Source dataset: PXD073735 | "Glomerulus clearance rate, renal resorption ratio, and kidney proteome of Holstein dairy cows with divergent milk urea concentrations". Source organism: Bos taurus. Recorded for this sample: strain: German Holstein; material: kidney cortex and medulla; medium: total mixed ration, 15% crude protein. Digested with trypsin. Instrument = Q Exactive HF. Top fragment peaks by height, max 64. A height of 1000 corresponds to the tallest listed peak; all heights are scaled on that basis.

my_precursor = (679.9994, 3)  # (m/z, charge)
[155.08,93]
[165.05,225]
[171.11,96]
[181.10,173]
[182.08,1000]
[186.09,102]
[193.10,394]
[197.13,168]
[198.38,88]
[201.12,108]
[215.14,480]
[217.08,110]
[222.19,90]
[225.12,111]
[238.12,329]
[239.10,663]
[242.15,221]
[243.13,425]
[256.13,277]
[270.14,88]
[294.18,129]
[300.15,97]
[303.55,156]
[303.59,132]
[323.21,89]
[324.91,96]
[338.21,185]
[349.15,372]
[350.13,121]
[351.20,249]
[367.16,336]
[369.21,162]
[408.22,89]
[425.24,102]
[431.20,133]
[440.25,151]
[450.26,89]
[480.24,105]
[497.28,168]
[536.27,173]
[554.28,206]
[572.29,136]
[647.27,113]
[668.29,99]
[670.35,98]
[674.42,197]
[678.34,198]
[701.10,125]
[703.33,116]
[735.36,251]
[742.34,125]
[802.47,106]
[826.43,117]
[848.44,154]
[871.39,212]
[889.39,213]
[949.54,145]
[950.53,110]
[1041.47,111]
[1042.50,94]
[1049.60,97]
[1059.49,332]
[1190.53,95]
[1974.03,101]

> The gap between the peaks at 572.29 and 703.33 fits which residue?
Measured gap 131.04 versus residue mass 131.04: a match to methionine (M).

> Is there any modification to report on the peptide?
No reportable modification.

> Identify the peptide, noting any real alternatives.
EIISEMGELGMLGPTIQGY
Estimated confidence: secure

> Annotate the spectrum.
155.08 = int(GP); 171.11 = int(LG); 182.08 = y1; 186.09 = int(QG); 201.12 = int(IS); 215.14 = a2; 217.08 = int(SE); 225.12 = b2-H2O; 238.12 = int(GPT-H2O); 239.10 = y2; 242.15 = int(IQ); 243.13 = b2; 256.13 = int(GPT); 300.15 = int(GEL); 338.21 = b3-H2O; 349.15 = y3-H2O; 350.13 = y3-NH3; 367.16 = y3; 369.21 = int(LGPT); 425.24 = b4-H2O; 440.25 = int(PTIQ); 480.24 = y4; 554.28 = b5-H2O; 572.29 = b5; 678.34 = y6; 703.33 = b6; 735.36 = y7; 742.34 = b7-H2O; 848.44 = y8; 871.39 = b8-H2O; 889.39 = b8; 1041.47 = b10-H2O; 1059.49 = b10; 1190.53 = b11

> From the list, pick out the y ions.
y1, y2, y3, y4, y6, y7 and y8.